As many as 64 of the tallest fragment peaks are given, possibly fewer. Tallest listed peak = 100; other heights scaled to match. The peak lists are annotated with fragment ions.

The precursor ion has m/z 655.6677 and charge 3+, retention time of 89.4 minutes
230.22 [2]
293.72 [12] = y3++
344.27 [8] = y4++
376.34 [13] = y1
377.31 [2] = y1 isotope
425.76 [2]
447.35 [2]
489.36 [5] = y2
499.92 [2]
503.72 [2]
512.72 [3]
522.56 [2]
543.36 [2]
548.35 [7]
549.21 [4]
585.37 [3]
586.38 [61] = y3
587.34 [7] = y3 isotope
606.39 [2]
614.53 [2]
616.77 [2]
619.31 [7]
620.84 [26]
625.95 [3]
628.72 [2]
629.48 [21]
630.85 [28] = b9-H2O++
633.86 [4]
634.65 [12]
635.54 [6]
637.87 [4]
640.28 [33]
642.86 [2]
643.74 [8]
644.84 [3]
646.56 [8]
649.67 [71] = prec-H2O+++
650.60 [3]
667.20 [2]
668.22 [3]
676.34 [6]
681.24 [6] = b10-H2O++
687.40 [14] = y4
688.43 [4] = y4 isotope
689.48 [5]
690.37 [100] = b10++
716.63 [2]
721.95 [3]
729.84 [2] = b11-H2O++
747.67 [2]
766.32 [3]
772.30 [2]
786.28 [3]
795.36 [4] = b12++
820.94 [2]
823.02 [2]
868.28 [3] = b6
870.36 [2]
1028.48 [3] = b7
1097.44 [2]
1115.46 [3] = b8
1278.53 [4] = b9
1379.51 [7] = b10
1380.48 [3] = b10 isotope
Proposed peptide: [+229.1629]-MDGTYAC[+57.0215]SYTPLK[+229.1629] (near certain, 99%)
PTMs: a TMT 6/10/11-plex tag on the N-terminus, carbamidomethylation on C7 and a TMT 6/10/11-plex tag on K13; Molecular formula: C81[13C]8H139N17[15N]2O26S2; Intensity explained: 63%; Bonds covered: 7 of 12; Source protein: Filamin-B (Flnb, Q80X90); Residues: 700-712; Species: Mus musculus; Order taken from the database: M1-A6

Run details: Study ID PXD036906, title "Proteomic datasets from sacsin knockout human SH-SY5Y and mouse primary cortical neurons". Material from Mus musculus was analysed. The protease used was trypsin. Precursor fragmentation: CID. The fragment scans are low resolution (about ±0.5 m/z).